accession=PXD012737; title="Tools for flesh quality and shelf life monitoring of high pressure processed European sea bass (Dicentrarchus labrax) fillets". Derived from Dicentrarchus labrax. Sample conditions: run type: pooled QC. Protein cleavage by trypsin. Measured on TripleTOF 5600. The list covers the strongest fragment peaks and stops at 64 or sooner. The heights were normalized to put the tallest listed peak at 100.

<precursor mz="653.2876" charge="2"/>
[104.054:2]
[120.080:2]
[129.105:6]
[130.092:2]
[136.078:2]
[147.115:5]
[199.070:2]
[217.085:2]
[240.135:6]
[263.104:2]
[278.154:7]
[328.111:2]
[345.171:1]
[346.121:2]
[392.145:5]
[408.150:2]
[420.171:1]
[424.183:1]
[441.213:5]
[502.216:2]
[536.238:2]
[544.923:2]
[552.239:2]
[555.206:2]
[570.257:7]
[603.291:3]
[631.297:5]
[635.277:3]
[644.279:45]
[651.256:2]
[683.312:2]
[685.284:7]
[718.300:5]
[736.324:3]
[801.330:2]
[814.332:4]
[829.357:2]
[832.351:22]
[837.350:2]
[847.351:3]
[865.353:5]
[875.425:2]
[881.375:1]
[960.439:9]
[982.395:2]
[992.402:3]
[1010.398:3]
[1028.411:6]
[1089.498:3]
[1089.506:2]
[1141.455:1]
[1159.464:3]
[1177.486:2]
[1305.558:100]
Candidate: ESEKFDEYMK [99%]
PTMs: none; Elemental formula: C57H84N12O21S; Error: +0.9 ppm; Share of listed intensity explained: 83%; Cleavages seen: 8 of 9; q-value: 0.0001; Source protein: Cellular retinoic acid-binding protein 1 (A0A8C4EBW9); Residues: 71-80; Precursor neutral mass: 1304.561 Da; Stretches of unproven order: E1-S2
Fragment ions:
1305.558: parent
644.279: parent-18(2+)
832.351: y6
960.439: y7
278.154: y2
570.257: y4
685.284: y5
1028.411: b8
441.213: y3
718.300: b6-18
865.353: b7
147.115: y1
392.145: int FDE
814.332: y6-18
736.324: b6
1159.464: b9
847.351: b7-18
1010.398: b8-18
1089.498: y8
263.104: int FD
552.239: y4-18
136.078: Y immonium
199.070: b2-18
536.238: y8-18(2+)
104.054: M immonium
120.080: F immonium
217.085: b2
328.111: b3-18
346.121: b3
555.206: int FDEY
1141.455: b9-18
424.183: y3-17